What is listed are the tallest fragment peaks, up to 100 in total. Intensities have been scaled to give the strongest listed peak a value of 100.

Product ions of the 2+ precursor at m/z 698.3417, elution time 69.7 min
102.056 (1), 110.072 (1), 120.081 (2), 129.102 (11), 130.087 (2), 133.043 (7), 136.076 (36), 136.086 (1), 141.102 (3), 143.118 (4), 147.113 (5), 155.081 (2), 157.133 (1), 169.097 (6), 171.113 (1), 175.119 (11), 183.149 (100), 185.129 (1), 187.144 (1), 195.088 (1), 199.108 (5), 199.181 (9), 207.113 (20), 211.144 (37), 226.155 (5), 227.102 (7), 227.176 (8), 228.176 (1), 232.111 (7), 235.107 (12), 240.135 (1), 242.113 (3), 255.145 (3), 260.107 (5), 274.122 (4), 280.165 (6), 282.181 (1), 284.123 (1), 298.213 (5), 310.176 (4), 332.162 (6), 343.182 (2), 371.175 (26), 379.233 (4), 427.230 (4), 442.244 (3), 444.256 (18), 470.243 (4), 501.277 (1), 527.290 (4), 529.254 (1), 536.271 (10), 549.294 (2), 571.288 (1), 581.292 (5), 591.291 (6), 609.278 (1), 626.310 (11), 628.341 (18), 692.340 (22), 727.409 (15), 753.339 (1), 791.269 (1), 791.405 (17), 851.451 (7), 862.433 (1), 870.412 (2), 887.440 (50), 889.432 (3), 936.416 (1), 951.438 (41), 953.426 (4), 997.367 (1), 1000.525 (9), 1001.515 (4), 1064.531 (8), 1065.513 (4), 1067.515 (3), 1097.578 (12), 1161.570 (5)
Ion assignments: 175.119 [y1+ +R], 444.256 [y4+ +PTA], 591.291 [y5+ +M(+15.99)], 692.340 [y6+ +T], 791.405 [y7+ +V], 951.438 [y8+ +C(+57.02)], 1064.531 [y9+ +I], 1161.570 [y10+ +P], 581.292 [y10++], 235.107 [b2+ +YA], 332.162 [b3+ +P], 527.290 [y5-CH4SO+], 628.341 [y6-CH4SO+], 727.409 [y7-CH4SO+], 887.440 [y8-CH4SO+], 1000.525 [y9-CH4SO+], 1097.578 [y10-CH4SO+], 549.294 [y10-CH4SO++], 427.230 [b4-H2O+], 207.113 [a2+], 282.181 [internal API], 371.175 [internal PIC(+57.02)], 470.243 [internal PIC(+57.02)V], 571.288 [internal PIC(+57.02)VT], 133.043 [immonium C(cam)], 136.076 [immonium Y]
Putative IDs:
1. YAPIC(+57.02)VTM(+15.99)PTAR (99%)
Modified residues: carbamidomethylation on C5 and oxidation on M8
Elemental formula: C60H98N16O18S2
Calculated monoisotopic mass: 1394.6686 Da
Share of listed intensity explained: 53%
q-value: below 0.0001
Observed mass: 1394.669 Da
Stretches of unproven order: Y1-A2, P9-A11

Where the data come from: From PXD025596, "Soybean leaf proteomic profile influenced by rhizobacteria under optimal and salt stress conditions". The analysed material came from Glycine max. Sample details: material: leaf; setting: growth chamber, vermiculite; time: 28 days after planting. Digestion was done with trypsin. Analysis was carried out on Q Exactive HF.